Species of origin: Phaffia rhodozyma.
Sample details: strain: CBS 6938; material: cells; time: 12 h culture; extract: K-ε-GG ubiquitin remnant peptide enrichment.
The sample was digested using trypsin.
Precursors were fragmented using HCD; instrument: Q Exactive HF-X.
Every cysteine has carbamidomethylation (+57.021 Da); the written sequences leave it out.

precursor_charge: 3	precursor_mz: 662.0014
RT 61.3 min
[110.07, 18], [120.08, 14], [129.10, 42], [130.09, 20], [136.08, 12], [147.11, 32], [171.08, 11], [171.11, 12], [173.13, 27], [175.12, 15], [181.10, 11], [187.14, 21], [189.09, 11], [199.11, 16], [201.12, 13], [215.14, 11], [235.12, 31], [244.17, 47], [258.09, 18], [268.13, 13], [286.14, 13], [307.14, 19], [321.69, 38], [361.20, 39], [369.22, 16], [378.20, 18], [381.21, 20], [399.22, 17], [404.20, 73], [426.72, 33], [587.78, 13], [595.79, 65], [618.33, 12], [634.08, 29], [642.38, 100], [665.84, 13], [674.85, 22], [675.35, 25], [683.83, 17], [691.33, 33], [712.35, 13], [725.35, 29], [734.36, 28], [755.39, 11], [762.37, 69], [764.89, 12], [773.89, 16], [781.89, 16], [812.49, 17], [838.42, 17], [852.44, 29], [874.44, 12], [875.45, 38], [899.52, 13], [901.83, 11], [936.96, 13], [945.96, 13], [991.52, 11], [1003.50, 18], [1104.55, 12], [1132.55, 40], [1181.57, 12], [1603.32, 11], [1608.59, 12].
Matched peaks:
y3+: 404.20
b7+: 762.37
y1-H2O+: 129.10
b10+: 1132.55
b8+: 875.45
y7++: 426.72
b6+: 691.33
y1+: 147.11
y7+: 852.44
b13-H2O++: 725.35
b13++: 734.36
y1-NH3+: 130.09
y2+: 307.14
imm(H): 110.07
b9+: 1003.50
y6++: 378.20
b12++: 683.83
b14-H2O++: 781.89
y5+: 618.33
imm(Y): 136.08
a10+: 1104.55
y6+: 755.39
Candidate sequences:
1) RGYWGAALQEPHTIPCK	0.99
Theoretical neutral mass: 1982.9785 Da
Mass error: +1.9 ppm
Matched intensity: 42%
Cleavages seen: 11 of 16
From protein: Small ribosomal subunit protein uS5 (rps2, Q9C1U8)
Residues: 148-164
Protein's organism: Phaffia rhodozyma
Neutral mass: 1982.982 Da
Order taken from the database: R1-A6